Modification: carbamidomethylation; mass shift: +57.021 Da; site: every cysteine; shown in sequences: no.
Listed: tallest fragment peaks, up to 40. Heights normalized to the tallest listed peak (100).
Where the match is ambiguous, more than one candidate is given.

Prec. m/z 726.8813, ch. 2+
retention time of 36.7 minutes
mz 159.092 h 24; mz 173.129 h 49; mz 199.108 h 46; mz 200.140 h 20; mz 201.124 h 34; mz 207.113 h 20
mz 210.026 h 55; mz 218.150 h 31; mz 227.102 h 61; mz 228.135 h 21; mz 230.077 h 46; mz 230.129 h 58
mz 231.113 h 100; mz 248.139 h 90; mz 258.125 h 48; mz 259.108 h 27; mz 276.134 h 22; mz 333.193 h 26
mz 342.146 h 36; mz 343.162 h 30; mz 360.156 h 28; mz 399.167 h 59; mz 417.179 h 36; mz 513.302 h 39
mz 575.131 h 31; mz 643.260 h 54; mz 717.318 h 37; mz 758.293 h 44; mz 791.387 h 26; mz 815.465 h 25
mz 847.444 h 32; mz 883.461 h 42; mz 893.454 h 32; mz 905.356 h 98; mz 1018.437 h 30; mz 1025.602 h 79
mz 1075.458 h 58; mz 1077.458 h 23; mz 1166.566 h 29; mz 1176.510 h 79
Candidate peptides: {"NDLNIFFNTNIK": "probable"}
Mods: none; Elemental formula: C66H101N17O20; Backbone bonds with an ion: 3 of 11; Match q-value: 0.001; Neutral mass: 1451.748 Da; Order taken from the database: N1-D2, N4-I5, F6-K12
Identified fragments:
230.077 b(2)
343.162 b(3)
883.461 y(7)
1176.510 b(10)-NH3

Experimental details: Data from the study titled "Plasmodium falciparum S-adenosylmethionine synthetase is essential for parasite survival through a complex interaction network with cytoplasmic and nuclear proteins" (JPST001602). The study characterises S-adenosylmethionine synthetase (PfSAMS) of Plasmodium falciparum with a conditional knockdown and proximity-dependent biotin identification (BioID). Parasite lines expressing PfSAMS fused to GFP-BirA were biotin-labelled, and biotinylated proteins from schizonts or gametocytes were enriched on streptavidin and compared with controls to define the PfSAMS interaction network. Recorded for this sample: organism: Plasmodium falciparum; strain: NF54; extract: streptavidin pull-down of biotinylated proteins; method: nanoLC-MS/MS Orbitrap Exploris 480 DDA positive mode. Digestion: trypsin. Note that fragmentation was by HCD.